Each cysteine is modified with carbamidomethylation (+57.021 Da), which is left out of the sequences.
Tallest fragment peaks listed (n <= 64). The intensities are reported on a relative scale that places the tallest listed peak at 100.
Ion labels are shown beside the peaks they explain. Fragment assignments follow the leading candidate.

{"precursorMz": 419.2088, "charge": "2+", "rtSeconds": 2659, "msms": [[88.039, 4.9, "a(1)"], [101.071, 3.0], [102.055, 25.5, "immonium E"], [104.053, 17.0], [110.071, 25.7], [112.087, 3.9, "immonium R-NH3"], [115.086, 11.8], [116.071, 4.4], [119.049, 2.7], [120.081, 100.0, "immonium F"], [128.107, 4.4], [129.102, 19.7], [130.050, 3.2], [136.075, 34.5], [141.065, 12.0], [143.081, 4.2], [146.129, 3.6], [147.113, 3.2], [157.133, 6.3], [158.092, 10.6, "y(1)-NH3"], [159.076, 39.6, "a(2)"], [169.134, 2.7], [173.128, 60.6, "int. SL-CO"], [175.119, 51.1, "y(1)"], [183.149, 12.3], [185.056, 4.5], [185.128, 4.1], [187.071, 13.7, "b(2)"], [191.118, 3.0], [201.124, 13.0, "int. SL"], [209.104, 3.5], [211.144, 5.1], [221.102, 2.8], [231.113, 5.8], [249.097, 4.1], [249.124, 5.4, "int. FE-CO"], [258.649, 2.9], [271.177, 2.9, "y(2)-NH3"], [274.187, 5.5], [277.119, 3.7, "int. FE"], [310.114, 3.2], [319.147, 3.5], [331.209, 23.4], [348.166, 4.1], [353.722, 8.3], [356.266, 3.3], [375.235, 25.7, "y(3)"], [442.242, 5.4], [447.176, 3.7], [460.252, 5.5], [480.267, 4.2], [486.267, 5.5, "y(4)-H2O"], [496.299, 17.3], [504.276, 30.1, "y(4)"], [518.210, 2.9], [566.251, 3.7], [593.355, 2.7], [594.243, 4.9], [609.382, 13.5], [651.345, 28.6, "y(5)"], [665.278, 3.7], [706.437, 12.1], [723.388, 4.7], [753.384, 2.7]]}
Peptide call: DAFESLR [0.85]
Modifications: none
Calculated mass: 836.4028 Da
Matched intensity: 55%
Cleavages seen: 4 of 6
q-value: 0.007
Protein: ATP-dependent dethiobiotin synthetase BioD (bioD, Q1LS74)
Organism: Cupriavidus metallidurans
Neutral mass: 836.403 Da

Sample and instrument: Sampled organism(s): Cupriavidus metallidurans CH34. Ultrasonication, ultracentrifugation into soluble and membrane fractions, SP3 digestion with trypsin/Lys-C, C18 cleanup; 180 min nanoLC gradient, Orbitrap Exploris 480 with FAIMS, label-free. Conditions of this sample: medium: Tris-buffered mineral salt medium with sodium gluconate. The sample was digested using trypsin. Which instrument and fragmentation? Orbitrap Exploris 480 and HCD.